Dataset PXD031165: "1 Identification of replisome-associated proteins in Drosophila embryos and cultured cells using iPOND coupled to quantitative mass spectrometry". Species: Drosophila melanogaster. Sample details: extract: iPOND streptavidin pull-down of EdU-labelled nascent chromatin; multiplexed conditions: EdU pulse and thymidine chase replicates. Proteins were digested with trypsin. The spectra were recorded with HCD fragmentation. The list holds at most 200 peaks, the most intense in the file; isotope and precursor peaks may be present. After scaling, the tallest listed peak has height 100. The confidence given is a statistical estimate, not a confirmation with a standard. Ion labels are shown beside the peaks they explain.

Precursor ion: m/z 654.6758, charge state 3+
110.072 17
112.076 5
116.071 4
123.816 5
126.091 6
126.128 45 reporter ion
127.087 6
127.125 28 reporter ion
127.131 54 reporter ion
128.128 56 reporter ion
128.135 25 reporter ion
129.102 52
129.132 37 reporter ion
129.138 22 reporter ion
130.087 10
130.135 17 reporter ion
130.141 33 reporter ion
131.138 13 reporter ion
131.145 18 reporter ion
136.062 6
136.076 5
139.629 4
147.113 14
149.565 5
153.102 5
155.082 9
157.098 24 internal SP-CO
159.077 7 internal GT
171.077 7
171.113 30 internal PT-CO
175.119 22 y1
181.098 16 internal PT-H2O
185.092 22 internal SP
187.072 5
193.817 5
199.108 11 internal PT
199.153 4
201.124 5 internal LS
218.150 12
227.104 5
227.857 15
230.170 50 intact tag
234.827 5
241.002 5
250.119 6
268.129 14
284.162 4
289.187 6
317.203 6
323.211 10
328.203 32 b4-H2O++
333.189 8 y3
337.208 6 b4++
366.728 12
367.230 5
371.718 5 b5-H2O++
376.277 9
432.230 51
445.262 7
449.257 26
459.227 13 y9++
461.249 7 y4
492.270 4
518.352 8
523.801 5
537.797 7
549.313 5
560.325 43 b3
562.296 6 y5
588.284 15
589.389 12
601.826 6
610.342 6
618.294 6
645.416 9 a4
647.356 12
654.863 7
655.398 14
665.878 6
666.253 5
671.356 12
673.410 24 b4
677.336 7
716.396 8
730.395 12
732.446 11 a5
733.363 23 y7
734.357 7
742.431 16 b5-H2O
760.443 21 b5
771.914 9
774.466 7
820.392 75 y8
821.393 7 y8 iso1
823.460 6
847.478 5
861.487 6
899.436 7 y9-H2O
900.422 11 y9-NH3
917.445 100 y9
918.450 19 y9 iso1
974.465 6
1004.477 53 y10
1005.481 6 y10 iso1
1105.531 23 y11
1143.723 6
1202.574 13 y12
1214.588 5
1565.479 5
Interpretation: SDK[TMT6plex]LSPTSPSGNTQGTR
Chance of being right: 99%
Modifications: a TMT 6/10/11-plex tag on K3 | Molecular formula: C77[13C]4H137N24[15N]O31 | Intensity explained: 64% | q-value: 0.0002 | Protein: THO complex subunit 2 (tho2, E2QCS8) | Residues: 1277-1293